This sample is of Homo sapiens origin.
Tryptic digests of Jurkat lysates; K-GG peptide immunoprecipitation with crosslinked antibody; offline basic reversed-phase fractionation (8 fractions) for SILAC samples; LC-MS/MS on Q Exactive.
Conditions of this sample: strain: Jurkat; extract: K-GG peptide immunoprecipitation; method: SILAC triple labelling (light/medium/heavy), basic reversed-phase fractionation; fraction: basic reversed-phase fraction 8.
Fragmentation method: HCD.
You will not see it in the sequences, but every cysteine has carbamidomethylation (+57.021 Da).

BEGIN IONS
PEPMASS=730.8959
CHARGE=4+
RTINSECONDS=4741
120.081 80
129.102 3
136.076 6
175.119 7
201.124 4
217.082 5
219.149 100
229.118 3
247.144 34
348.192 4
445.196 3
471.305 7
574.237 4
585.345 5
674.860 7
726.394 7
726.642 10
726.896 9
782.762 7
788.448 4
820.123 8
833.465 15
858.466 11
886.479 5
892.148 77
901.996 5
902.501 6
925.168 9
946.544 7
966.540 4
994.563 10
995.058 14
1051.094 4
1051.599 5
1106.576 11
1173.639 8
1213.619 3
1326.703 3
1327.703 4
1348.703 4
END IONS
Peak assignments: 674.86 is y11 2+, 902.00 is y15 2+, 994.56 is y17 2+ +GK, 1051.09 is y18 2+ +L, 820.12 is y21 3+ +IDE, 858.47 is y22 3+ +D, 892.15 is y23 3+ +T, 925.17 is y24 3+ +V, 247.14 is b2 +FV, 348.19 is b3 +T, 219.15 is a2, 726.39 is prec-H2O 4+, 726.64 is prec-NH3 4+, 201.12 is internal VT, 217.08 is internal TD, 229.12 is internal DI, 120.08 is imm(F), 726.90 is prec-NH3 4+ M+1, 902.50 is y15 2+ M+1, 995.06 is y17 2+ M+1, 1051.60 is y18 2+ M+1
Best match: FVTDIDELGKDLLLKCLTFN(+0.98)PAKRI
Confidence: highly likely
Alternatives: none
Modified residues: deamidation on N20
Molecular formula: C133H218N32O39S
Calculated monoisotopic mass: 2919.5780 Da
Precursor error: -8.0 ppm
Matched intensity: 79%
Protein's organism: Homo sapiens
Precursor neutral mass: 2919.554 Da